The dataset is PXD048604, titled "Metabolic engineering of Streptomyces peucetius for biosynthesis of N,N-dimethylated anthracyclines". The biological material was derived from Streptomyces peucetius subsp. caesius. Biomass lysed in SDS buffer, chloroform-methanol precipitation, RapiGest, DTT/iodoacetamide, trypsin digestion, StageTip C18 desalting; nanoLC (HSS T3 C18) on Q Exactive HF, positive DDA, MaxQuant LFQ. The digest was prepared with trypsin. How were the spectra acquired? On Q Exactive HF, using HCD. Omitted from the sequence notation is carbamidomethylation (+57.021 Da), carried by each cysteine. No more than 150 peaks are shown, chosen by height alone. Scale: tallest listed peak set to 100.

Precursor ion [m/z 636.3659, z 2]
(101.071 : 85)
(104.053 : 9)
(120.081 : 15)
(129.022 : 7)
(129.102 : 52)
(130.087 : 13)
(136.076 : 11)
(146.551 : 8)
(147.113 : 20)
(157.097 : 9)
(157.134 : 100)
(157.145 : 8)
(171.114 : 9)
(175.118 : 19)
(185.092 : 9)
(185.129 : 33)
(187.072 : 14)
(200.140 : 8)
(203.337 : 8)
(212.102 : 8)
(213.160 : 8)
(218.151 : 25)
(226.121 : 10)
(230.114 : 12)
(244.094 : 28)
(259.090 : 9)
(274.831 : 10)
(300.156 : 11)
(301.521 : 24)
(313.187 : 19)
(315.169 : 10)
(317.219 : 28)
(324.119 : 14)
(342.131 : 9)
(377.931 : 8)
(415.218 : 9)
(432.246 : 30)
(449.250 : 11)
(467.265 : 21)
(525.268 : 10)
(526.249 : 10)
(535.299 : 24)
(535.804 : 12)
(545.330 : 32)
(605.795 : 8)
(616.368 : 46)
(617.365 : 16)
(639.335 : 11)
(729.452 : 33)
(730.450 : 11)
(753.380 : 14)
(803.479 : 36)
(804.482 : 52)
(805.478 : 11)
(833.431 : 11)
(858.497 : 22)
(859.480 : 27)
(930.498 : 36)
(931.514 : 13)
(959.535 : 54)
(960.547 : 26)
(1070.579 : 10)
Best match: ALQTELALDVAK - almost certain
Modifications: none
Error: +3.1 ppm
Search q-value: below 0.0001
Order not fixed by the main ion series: A1-L2
Peak assignments: imm. Q (101.071), y1-H2O (129.102), y1-NH3 (130.087), y1 (147.113), a2 (157.134), internal VA (171.114), b2 (185.129), y2-H2O (200.140), internal QT-H2O (212.102), y2 (218.151), internal QT (230.114), internal ALD (300.156), b3 (313.187), y3 (317.219), y4-NH3 (415.218), y4 (432.246), b5-H2O (525.268), b5-NH3 (526.249), y10-H2O^2 (535.299), y10-H2O^2 isotope (535.804), y5 (545.330), y6 (616.368), y6 isotope (617.365), b6-NH3 (639.335), y7 (729.452), y7 isotope (730.450), y8 (858.497), y9 (959.535), y9 isotope (960.547), y10-NH3 (1070.579)